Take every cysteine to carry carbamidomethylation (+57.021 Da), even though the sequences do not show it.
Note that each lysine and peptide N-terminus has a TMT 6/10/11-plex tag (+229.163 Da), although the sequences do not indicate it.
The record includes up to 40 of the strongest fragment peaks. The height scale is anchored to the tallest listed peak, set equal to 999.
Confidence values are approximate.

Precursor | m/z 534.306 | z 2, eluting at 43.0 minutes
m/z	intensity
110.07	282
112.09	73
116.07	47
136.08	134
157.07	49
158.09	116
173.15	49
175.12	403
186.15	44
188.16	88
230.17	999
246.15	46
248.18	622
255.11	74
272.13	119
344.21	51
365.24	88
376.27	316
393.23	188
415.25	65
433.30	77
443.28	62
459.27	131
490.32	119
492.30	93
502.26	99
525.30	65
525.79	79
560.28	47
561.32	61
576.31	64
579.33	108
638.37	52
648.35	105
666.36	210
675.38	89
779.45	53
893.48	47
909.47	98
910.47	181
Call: YVSSLNR
Confidence: firm
Modifications: only the fixed ones
Matched intensity: 54%
Backbone bonds with an ion: 6 of 6
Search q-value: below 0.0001
Protein's organism: Mus musculus
Measured neutral mass: 1066.597 Da
Residues the ladder does not order: none
Fragment assignments: 112.09 is R-NH3 immonium, 136.08 is Y immonium, 158.09 is y1-NH3, 175.12 is y1, 230.17 is whole tag, 272.13 is y2-NH3, 365.24 is a1, 393.23 is b1, 492.30 is b2, 525.30 is precursor-H2O^2+, 525.79 is precursor-NH3^2+, 561.32 is b3-H2O, 576.31 is y5, 579.33 is b3, 638.37 is a4, 648.35 is b4-H2O, 666.36 is b4, 675.38 is y6, 779.45 is b5

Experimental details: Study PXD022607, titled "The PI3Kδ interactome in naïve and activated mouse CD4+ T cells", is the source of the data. The origin of the sample is Mus musculus. Sample details: material: CD4+ T cell blasts; extract: streptavidin affinity purification; mixed: p110δ-AviTag vs control pull-down, unstimulated vs TCR-stimulated. The digest was prepared with trypsin. Setup: Q Exactive Plus, HCD.